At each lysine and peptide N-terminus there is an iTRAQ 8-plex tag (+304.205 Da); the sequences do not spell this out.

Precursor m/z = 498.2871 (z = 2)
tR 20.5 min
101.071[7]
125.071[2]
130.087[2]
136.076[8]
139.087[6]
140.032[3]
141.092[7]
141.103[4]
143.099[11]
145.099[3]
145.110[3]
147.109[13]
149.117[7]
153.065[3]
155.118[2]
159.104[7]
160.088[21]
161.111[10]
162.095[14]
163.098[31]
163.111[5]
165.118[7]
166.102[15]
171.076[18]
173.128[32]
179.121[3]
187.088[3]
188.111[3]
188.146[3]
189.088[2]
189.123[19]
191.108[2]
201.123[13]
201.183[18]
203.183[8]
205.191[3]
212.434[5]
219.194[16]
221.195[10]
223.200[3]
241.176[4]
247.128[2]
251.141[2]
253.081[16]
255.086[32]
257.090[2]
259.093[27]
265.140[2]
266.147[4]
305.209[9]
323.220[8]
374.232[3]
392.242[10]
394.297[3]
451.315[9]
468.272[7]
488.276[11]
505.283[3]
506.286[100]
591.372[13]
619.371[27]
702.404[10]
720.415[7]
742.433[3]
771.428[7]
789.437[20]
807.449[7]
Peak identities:
* 189.12 = y2
* 392.24 = b1
* 506.29 = b2
* 619.37 = b3
* 720.42 = b4
* 807.45 = b5
* 488.28 = b2-H2O
* 702.40 = b4-H2O
* 789.44 = b5-H2O
* 591.37 = a3
* 305.21 = tag ion
Peptide: SNITSLG, probability 98%
Modified residues: only the fixed ones
Theoretical neutral mass: 994.5602 Da
Mass error: -0.5 ppm
Bond coverage: 5 of 6
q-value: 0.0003
Precursor neutral mass: 994.560 Da
Order not shown by the fragments: L6-G7

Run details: Sample origin: Acanthochromis polyacanthus. Experimental condition: material: whole brain; time: juvenile, 5 weeks old; extract: protein, tryptic peptides, SCX fractionated; mixed channels: control and elevated CO2 (short-term, long-term, inter-generational) for sensitive and tolerant parental phenotypes. Proteins were proteolysed with trypsin. The instrument was Q Exactive HF.